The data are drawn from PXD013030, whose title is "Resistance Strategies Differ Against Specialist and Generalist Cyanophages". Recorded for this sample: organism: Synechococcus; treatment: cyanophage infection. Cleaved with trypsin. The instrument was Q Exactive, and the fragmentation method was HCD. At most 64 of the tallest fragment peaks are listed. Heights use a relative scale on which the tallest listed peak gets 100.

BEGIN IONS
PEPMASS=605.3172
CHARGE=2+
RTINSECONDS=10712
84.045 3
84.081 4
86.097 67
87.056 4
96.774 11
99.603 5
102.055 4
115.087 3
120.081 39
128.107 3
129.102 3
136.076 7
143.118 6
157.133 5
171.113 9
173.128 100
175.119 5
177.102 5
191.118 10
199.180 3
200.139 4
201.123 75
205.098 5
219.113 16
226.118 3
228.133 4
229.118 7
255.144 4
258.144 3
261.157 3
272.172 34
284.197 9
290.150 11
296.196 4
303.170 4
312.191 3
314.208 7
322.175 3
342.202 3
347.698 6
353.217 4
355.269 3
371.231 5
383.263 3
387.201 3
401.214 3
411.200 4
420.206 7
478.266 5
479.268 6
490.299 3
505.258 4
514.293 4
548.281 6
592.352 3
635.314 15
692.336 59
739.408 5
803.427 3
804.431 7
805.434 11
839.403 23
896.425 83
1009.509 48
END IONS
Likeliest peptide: SILGFGSFEPR
Certainty: near certain, 99%
Elemental formula: C56H84N14O16
Mass error: +0.7 ppm
Explained intensity: 78%
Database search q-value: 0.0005
Peptide ends: one end was not made by the enzyme
Order not fixed by the main ion series: S1-I2
Assigned peaks:
  84.045 imm(E-H2O)
  86.097 imm(L/I)
  102.055 imm(E)
  120.081 imm(F)
  143.118 internal LG-CO
  171.113 internal LG
  173.128 a2
  175.119 y1
  177.102 internal GF-CO
  201.123 b2
  205.098 internal GF
  255.144 y2-NH3
  272.172 y2
  284.197 internal ILG
  296.196 b3-H2O
  314.208 b3
  353.217 b4-H2O
  371.231 b4
  401.214 y3
  411.200 y7-H2O(2+)
  420.206 y7(2+)
  505.258 y9(2+)
  548.281 y4
  635.314 y5
  692.336 y6
  839.403 y7
  896.425 y8
  1009.509 y9